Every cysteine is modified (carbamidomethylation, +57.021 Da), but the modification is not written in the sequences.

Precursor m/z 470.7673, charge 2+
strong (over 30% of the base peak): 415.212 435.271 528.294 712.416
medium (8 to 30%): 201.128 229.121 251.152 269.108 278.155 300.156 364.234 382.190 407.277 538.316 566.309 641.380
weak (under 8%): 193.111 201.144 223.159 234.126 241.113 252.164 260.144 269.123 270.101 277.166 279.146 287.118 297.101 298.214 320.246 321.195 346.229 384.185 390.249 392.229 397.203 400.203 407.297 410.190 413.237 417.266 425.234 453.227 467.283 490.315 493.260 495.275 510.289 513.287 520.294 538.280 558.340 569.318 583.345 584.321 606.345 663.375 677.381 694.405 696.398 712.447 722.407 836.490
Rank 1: DIALLHMK (very strong)
Mods: none
Monoisotopic mass: 939.5212 Da
Mass error: -1.2 ppm
Explained intensity: 70%
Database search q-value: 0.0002
Precursor neutral mass: 939.520 Da
Matched peaks:
- 229.121: b2+
- 241.113: int(HM-CO)
- 251.152: int(LH)
- 260.144: y2-H2O+
- 269.108: int(HM)
- 278.155: y2+
- 298.214: int(IAL)
- 300.156: b3+
- 321.195: y5++
- 364.234: int(LLH)
- 382.190: int(LHM)
- 397.203: y3-H2O+
- 413.237: b4+
- 415.212: y3+
- 435.271: int(ALLH)
- 495.275: int(LLHM)
- 510.289: y4-H2O+
- 528.294: y4+
- 641.380: y5+
- 663.375: b6+
- 712.416: y6+

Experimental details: The sample: extract: PBS wash with protease inhibitors. The enzyme used for digestion was trypsin. Instrument of acquisition: timsTOF Pro.